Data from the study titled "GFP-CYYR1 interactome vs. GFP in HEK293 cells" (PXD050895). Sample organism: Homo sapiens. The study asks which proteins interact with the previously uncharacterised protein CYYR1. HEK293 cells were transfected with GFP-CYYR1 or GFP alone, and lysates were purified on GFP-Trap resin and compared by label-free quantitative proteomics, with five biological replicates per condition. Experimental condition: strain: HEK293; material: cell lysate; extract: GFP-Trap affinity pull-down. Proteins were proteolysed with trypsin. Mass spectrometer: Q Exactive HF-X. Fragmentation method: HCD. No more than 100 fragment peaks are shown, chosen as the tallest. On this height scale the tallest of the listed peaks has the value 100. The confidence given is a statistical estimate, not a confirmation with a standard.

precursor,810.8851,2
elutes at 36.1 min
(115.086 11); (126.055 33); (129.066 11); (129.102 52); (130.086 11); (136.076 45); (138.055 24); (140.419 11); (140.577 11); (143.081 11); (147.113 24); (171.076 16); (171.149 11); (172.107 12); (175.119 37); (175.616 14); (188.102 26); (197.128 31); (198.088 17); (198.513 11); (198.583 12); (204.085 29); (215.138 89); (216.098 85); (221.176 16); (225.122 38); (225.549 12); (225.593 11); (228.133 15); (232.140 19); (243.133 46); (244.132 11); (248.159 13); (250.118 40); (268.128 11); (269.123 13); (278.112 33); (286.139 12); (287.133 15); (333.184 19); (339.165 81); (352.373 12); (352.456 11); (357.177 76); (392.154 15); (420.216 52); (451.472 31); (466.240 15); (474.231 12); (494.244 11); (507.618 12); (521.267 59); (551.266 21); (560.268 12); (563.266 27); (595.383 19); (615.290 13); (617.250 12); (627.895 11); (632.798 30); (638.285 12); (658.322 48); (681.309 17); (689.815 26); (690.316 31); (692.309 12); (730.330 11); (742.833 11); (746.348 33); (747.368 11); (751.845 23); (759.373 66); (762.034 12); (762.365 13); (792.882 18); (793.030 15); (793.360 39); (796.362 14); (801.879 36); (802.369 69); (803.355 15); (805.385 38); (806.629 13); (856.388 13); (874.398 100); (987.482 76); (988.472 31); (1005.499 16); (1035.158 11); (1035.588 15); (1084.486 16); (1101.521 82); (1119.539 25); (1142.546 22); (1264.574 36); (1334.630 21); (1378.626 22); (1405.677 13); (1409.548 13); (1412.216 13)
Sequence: ELNYNLDTHTSTGR
Match confidence: confident
Modified residues: none; Formula: C67H105N21O26; Precursor mass error: +1.0 ppm; Explained intensity: 55%; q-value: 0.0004; Protein: Protein diaphanous homolog 3 (DIAPH3, Q9NSV4); Location: 1135-1148; Observed mass: 1619.756 Da; Order not shown by the fragments: none
Marked peaks:
136.076 → immonium Y
175.119 → y1
215.138 → a2
225.122 → b2-H2O
228.133 → LN internal
232.140 → y2
243.133 → b2
250.118 → NY-CO internal
278.112 → NY internal
333.184 → y3
339.165 → b3-H2O
357.177 → b3
392.154 → NYN internal
420.216 → y4
494.244 → y9++
521.267 → y5
551.266 → y10++
617.250 → b5-NH3
632.798 → y11++
658.322 → y6
681.309 → y12-NH3++
689.815 → y12++
690.316 → y12++ 13C
730.330 → b6-NH3
746.348 → y13++
747.368 → b6
759.373 → y7
801.879 → precursor-H2O++
802.369 → precursor-NH3++
856.388 → y8-H2O
874.398 → y8
987.482 → y9
1084.486 → y10-NH3
1101.521 → y10
1264.574 → y11
1378.626 → y12